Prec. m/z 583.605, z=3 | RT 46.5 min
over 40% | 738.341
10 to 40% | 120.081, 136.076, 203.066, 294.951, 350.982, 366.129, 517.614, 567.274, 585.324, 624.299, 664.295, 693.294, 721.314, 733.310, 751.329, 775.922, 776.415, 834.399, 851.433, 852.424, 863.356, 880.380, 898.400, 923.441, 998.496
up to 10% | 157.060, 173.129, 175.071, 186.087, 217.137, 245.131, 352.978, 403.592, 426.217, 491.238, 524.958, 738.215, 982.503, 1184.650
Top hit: SDYINASFINGYQEK (confidence 0.99)
Formula: C78H113N19O27
Monoisotopic mass: 1747.8053 Da
Matched intensity: 63%
Backbone bonds with an ion: 8 of 14
From protein: Receptor-type tyrosine-protein phosphatase alpha (PTPRA, P18433)
Position in protein: 293-307
Organism: Homo sapiens
Neutral mass: 1747.793 Da
What each peak is: 120.081 imm. F, 136.076 imm. Y, 175.071 a2, 186.087 internal NA, 203.066 b2, 366.129 b3, 426.217 y7²⁺, 491.238 y8-NH3²⁺, 567.274 y4, 624.299 y5, 664.295 b6, 721.314 y6-NH3, 733.310 b7-H2O, 738.341 y6, 751.329 b7, 834.399 y7-NH3, 851.433 y7, 880.380 b8-H2O, 898.400 b8, 998.496 y8

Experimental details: organism=Homo sapiens. Fragmentation was carried out by HCD.